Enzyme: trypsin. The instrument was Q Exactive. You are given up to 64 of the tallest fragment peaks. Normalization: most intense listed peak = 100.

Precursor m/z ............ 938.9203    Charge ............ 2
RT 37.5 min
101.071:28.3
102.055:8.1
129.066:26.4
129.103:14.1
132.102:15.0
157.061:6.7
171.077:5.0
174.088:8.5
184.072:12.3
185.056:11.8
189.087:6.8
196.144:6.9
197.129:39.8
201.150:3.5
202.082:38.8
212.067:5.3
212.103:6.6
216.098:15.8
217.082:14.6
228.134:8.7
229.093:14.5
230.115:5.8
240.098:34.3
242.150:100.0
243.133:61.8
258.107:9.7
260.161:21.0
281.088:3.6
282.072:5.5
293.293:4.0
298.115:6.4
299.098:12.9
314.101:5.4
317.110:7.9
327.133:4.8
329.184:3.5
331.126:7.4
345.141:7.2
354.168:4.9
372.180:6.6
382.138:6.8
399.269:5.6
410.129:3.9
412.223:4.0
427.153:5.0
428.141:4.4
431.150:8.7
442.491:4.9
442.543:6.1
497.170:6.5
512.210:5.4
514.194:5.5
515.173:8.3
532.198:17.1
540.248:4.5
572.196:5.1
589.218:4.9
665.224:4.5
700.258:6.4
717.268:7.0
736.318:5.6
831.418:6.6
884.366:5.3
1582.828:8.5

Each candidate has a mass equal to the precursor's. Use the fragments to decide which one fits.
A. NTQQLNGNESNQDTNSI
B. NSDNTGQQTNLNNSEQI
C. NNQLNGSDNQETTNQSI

B. b and y ions that find a matching peak: 2 for A, 8 for B and 2 for C.

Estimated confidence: high, 99%
Interpreted peaks: 101.071: immonium Q, 102.055: immonium E, 132.102: y1, 174.088: a2, 184.072: b2-H2O, 185.056: b2-NH3, 202.082: b2, 242.150: y2-H2O, 243.133: y2-NH3, 260.161: y2, 299.098: b3-H2O, 317.110: b3, 329.184: int TNL, 331.126: int DNT, 345.141: int SEQ, 372.180: y3-NH3, 431.150: b4, 514.194: b5-H2O, 515.173: b5-NH3, 532.198: b5, 572.196: b6-NH3, 589.218: b6, 700.258: b7-NH3, 717.268: b7